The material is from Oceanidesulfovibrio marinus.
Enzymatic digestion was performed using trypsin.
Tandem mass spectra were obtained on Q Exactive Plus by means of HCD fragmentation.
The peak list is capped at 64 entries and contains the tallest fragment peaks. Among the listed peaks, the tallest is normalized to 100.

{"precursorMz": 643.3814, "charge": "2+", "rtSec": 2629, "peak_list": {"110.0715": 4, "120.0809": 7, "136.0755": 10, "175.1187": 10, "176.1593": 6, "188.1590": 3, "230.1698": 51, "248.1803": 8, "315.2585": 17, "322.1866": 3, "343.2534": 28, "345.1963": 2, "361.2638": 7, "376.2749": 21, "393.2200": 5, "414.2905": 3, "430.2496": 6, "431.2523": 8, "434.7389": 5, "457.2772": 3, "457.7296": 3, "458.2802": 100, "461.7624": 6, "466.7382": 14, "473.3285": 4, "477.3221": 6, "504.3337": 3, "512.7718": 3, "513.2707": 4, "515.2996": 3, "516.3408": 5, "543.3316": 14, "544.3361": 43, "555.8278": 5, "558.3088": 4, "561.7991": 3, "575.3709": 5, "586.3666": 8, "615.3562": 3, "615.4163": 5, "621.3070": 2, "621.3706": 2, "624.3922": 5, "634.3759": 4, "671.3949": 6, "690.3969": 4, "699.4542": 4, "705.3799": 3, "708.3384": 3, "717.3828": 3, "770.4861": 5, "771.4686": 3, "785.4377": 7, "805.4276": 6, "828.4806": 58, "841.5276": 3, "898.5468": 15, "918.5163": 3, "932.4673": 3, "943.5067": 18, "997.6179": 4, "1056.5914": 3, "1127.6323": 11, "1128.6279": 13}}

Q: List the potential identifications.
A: [+229.1629]-IN[+0.9840]GFFTK[+229.1629] (confidence 0.99)

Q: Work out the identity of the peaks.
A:
| m/z | ion |
|---|---|
| 376.2749 | y1+ +K[+229.1629] |
| 477.3221 | y2+ +T |
| 624.3922 | y3+ +F |
| 828.4806 | y5+ +GF |
| 943.5067 | y6+ +N[+0.9840] |
| 343.2534 | b1+ +[+229.1629]-I |
| 458.2802 | b2+ +N[+0.9840] |
| 515.2996 | b3+ +G |
| 315.2585 | a1+ |
| 634.3759 | parent-H2O++ |
| 120.0809 | Imm-F |
| 230.1698 | intact tag |

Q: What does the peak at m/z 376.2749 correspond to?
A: The ion observed at m/z 376.2749 is y1+. It represents the last residue (K), charge 1+.